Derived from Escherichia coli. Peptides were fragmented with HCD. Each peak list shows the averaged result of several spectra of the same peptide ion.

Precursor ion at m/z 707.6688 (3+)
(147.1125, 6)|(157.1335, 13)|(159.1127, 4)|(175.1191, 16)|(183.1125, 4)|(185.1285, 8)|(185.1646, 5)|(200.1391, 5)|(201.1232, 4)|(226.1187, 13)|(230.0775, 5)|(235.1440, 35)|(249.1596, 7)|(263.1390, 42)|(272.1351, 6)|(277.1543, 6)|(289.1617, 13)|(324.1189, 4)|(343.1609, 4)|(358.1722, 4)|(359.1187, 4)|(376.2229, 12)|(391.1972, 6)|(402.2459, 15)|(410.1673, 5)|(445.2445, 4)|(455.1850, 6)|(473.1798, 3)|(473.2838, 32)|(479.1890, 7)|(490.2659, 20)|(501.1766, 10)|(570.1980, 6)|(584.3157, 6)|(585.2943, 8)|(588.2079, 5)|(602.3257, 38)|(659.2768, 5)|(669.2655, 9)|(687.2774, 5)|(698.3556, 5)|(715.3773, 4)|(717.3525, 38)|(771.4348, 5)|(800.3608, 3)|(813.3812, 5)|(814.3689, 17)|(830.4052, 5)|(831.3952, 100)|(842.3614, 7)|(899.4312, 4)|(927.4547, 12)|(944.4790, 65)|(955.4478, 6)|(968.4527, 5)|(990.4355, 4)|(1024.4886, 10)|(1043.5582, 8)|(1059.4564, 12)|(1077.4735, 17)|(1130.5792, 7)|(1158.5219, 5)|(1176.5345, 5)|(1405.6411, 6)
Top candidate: VYLNPQ[Deamidated]DC[Carbamidomethyl]SVINDEALNR [about even]; or VYLN[Deamidated]PQDC[Carbamidomethyl]SVINDEALNR [less likely]
Localization is not certain.
From protein: Putative glucose-6-phosphate 1-epimerase (yeaD, P39173); Organism: Escherichia coli
Annotation for the leading candidate:
int(AL-CO)	157.1335
y1	175.1191
int(AL)	185.1285
int(ND)	230.0775
a2	235.1440
int(YL-CO)	249.1596
b2	263.1390
y2-NH3	272.1351
int(YL)	277.1543
y2	289.1617
int(IND)	343.1609
int(NDE)	359.1187
b3	376.2229
int(YLN)	391.1972
y3	402.2459
y4	473.2838
b4	490.2659
y5-H2O	584.3157
y5-NH3	585.2943
y5	602.3257
b6-H2O	698.3556
y6	717.3525
b7-H2O	813.3812
b7-NH3	814.3689
b7	831.3952
y8-NH3	927.4547
y8	944.4790
y10	1130.5792
y12	1405.6411